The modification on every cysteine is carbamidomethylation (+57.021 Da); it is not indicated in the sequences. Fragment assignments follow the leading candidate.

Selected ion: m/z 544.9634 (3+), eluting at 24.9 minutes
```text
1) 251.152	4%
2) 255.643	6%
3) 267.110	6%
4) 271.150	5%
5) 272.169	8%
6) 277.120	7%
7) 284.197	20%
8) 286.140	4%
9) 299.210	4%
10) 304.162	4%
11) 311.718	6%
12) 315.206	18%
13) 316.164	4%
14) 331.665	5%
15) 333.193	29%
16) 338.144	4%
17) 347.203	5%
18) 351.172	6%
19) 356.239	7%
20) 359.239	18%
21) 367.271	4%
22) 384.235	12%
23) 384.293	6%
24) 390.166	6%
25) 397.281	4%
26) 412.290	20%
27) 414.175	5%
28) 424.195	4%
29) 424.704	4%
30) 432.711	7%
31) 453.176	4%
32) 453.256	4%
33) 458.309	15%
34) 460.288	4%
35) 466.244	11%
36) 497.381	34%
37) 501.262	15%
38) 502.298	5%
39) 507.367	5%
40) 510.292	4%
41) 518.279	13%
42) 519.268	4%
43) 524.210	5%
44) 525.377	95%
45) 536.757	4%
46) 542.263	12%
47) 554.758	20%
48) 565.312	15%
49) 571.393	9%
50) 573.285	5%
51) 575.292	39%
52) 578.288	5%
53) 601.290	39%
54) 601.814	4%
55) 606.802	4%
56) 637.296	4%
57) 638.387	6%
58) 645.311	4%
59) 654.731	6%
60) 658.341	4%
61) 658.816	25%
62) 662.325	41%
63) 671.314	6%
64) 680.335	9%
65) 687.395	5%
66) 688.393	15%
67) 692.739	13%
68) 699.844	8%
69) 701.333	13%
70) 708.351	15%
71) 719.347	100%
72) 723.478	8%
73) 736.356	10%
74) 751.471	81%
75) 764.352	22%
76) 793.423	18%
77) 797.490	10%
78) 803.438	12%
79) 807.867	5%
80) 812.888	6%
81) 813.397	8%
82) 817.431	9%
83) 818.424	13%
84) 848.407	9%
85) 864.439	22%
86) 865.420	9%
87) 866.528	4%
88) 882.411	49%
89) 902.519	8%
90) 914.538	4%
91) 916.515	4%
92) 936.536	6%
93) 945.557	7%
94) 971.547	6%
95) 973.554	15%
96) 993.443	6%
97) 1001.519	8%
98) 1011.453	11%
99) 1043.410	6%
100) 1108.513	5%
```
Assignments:
int. LGL	284.197
b3+	299.210
b6++	311.718
y2-NH3+	316.164
y6++	331.665
y2+	333.193
y7-H2O++	351.172
int. PEY	390.166
int. LGLI	397.281
b4+	412.290
y8-H2O++	432.711
a5+	497.381
b5-H2O+	507.367
y4+	518.279
b5+	525.377
y10++	554.758
y5+	575.292
y6-NH3+	645.311
y6+	662.325
y7-H2O+	701.333
y7+	719.347
a7+	723.478
b7+	751.471
y8+	882.411
b8+	914.538
b9+	971.547
y9-H2O+	993.443
y9+	1011.453
y10+	1108.513
Suggested sequence: KLGLIPEYGSGGQWK, high, 99%
Modifications: none
Chemical formula: C76H117N19O21
Calculated mass: 1631.8671 Da
Precursor error: +0.8 ppm
Matched intensity: 51%
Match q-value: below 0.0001
Source protein: Aspartate--tRNA(Asp/Asn) ligase (aspS, A0A7Y4MUL5)
Taxon: Myxococcus xanthus
Observed mass: 1631.868 Da
Residues the ladder does not order: K1-G3, G12-Q13, W14-K15
Likely interfering peptide: RGGICGYVDAEHALDVGYAR, charge 4, m/z 545.51; its peaks: b3+ 271.150, b4+ 384.235, y4+ 466.244, y5+ 565.312, b6+ 601.290, y6+ 680.335, b7+ 764.352, y7+ 793.423, y9+ 1001.519

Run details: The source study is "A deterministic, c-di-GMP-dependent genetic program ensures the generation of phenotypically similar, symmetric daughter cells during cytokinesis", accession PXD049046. The sample originates from Myxococcus xanthus. Digestion enzyme: trypsin. Spectra from Orbitrap Exploris 480, fragmentation method HCD.